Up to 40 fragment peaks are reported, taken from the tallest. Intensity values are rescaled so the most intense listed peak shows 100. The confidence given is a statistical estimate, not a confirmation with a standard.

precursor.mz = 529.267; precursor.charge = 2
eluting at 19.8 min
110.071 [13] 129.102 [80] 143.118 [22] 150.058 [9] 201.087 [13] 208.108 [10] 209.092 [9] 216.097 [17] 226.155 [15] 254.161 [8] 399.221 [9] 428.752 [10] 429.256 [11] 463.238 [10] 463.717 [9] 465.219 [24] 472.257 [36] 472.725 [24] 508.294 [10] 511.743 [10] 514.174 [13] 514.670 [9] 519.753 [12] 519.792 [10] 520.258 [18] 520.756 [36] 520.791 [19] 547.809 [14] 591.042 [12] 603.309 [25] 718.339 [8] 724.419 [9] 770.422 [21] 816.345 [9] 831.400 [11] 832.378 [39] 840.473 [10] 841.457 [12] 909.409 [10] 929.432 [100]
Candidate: KPNDDREAL
Reliability: 0.99
Not ruled out: -
Modifications: none; Formula: C43H72N14O17; Monoisotopic mass: 1056.5200 Da; Matched intensity: 38%; Backbone bonds with an ion: 5 of 8; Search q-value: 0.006; Source protein: Myosin-IIIb (MYO3B, Q8WXR4); Location: 958-966; Taxon: Homo sapiens; Order taken from the database: D5-A8
Peak identities:
  603.309 y5
  718.339 y6
  832.378 y7
  929.432 y8
  465.219 y8++
  226.155 b2
  463.717 b8++
  909.409 b8-NH3
  520.258 precursor-H2O++
  520.756 precursor-NH3++

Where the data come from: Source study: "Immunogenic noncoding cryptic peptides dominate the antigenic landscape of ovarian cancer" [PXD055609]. Origin (species): Homo sapiens. Sample details: clinical group: metastatic ovarian cancer; extract: HLA class I immunopeptidome. The analysis was done without digesting the sample with a protease. Instrument: Orbitrap Eclipse (fragmentation by HCD).